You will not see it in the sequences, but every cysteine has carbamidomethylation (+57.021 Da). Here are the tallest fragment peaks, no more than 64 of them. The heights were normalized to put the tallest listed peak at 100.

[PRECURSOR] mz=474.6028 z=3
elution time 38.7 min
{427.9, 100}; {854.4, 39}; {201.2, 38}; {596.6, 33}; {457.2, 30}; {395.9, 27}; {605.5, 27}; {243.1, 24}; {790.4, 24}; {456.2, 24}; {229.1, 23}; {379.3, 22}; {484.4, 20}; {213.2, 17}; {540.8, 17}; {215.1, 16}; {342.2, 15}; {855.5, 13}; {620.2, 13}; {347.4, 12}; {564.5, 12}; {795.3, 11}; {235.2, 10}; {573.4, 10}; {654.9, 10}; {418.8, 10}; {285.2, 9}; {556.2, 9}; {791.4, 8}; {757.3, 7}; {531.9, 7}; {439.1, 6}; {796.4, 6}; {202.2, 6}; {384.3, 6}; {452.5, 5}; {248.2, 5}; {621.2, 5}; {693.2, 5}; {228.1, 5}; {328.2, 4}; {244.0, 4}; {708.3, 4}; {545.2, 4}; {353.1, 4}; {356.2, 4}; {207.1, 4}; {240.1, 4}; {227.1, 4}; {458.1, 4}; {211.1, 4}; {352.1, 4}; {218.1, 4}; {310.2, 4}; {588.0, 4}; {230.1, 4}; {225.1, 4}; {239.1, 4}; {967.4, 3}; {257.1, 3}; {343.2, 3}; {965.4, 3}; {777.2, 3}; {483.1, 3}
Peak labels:
* 620.2 = y5
* 757.3 = y6 +H
* 379.3 = y6++
* 854.4 = y7 +P
* 427.9 = y7++
* 967.4 = y8 +L
* 484.4 = y8++
* 540.8 = y9++ +L
* 605.5 = y10++ +E
* 654.9 = y11++ +V
* 213.2 = b2 +LV
* 342.2 = b3 +E
* 384.3 = y3-H2O
* 621.2 = y5 isotope
* 855.5 = y7 isotope
Peptide candidates:
1) LVELLPHAM(ox)NLR - 99%
Precursor error: +0.4 ppm
Explained intensity: 41%
Bond coverage: 7 of 11
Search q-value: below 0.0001
Neutral mass: 1420.787 Da

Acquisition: Material from Bacillus subtilis subsp. subtilis NCIB 3610 = ATCC 6051 = DSM 10 was analysed. Conditions of this sample: strain: NCIB 3610; material: pellicle biofilm cells; time: 28 h. Enzyme used for proteolysis: trypsin. The experiment used HCD for fragmentation. Fragment m/z values are accurate only to about 0.5.